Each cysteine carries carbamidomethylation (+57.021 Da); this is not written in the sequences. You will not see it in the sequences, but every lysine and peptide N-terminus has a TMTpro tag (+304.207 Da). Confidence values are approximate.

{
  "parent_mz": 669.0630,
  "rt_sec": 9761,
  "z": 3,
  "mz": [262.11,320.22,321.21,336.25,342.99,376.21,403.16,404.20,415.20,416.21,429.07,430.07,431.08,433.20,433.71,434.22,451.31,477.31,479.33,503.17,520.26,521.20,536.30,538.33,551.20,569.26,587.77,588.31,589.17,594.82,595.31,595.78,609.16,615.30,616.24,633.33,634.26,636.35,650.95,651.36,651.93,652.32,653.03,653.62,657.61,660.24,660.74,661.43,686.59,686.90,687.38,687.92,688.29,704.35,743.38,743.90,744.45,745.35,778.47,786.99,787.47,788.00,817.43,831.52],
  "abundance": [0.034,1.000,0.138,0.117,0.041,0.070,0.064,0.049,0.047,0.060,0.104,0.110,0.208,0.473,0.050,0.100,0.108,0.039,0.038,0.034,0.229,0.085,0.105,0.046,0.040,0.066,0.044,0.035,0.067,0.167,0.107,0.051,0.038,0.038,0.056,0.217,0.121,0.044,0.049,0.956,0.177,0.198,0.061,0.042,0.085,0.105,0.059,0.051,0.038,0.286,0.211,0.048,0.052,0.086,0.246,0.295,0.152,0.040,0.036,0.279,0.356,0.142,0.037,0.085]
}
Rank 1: VIQVSPFLLALSGNSR [near certain]
Molecular formula: C85[13C]7H154N22[15N]2O25
Mass error: -1.0 ppm
Share of listed intensity explained: 39%
Backbone bonds with an ion: 7 of 15
Protein's organism: Homo sapiens
Order taken from the database: V1-S5, P6-L8, G13-N14, S15-R16
Annotated peaks:
262.11 → y2
433.20 → y4
520.26 → y5
633.33 → y6
704.35 → y7
817.43 → y8
831.52 → b5
594.82 → b8(2+)
651.36 → b9(2+)
686.90 → b10(2+)
743.90 → b11(2+)
787.47 → b12(2+)
415.20 → y4-18
615.30 → y6-18
521.20 → y5 iso1

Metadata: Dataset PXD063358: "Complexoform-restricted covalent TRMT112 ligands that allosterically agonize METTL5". The sample under study is from Homo sapiens. Sample details: strain: Ramos; material: cells; extract: streptavidin enrichment of probe-labelled proteins (protein-directed ABPP); method: TMT multiplex, MS3, Orbitrap; multiplexed conditions: DMSO or competitors FWG-1A, FWG-1B, FWG-2A, FWG-2B (50 µM, 3 h) followed by alkyne probes FWG-3A, FWG-3B, FWG-4A, FWG-4B (10 µM, 1 h); fraction: 03. The protease used was trypsin. Ion dissociation was performed by CID. Low-resolution MS/MS; allow 0.5 m/z on fragment masses.